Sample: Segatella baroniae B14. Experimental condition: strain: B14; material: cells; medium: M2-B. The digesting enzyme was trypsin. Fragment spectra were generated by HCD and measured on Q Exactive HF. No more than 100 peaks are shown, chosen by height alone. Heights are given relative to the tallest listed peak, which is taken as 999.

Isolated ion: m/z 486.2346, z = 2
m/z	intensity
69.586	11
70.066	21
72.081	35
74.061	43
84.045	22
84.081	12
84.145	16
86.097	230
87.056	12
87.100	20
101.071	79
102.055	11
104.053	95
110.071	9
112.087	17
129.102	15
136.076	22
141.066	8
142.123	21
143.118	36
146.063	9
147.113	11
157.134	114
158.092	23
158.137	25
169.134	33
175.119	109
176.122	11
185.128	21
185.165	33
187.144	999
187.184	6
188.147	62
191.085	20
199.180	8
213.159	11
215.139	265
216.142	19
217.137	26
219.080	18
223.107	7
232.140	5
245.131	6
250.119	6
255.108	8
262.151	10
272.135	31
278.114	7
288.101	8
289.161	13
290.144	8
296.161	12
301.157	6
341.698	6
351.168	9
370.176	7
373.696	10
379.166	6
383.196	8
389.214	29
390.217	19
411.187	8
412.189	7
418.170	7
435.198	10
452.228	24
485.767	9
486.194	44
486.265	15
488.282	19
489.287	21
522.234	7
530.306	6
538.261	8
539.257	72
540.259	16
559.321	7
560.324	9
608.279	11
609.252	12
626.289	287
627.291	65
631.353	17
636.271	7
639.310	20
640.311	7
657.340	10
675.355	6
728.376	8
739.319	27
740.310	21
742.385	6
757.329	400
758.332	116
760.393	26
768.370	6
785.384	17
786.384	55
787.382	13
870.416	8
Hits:
1. TLMSSYNR	0.99
PTMs: none | Chemical formula: C40H66N12O14S | Monoisotopic mass: 970.4542 Da | Matched intensity: 74% | Backbone bonds with an ion: 7 of 7 | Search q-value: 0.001 | From protein: Exo-1,4-beta glucosidase (PBR_0352, D8DY03) | Precursor neutral mass: 970.455 Da | Termini: one end was not made by the enzyme | Residues the ladder does not order: none
Ion assignments:
* 175.12 = y1
* 289.16 = y2
* 452.23 = y3
* 539.26 = y4
* 626.29 = y5
* 757.33 = y6
* 379.17 = y6++
* 870.42 = y7
* 215.14 = b2
* 158.09 = y1-NH3
* 272.14 = y2-NH3
* 435.20 = y3-NH3
* 522.23 = y4-NH3
* 608.28 = y5-H2O
* 739.32 = y6-H2O
* 740.31 = y6-NH3
* 74.06 = a1
* 187.14 = a2
* 191.09 = internal MS-CO
* 217.14 = internal LM-CO
* 219.08 = internal MS
* 245.13 = internal LM
* 250.12 = internal YN-CO
* 278.11 = internal YN
* 86.10 = imm. L/I
* 87.06 = imm. N
* 104.05 = imm. M
* 112.09 = imm. R-NH3
* 136.08 = imm. Y
* 87.10 = imm. L/I M+1
* 176.12 = y1 M+1
* 188.15 = a2 M+1
* 216.14 = b2 M+1
* 540.26 = y4 M+1
* 627.29 = y5 M+1
* 758.33 = y6 M+1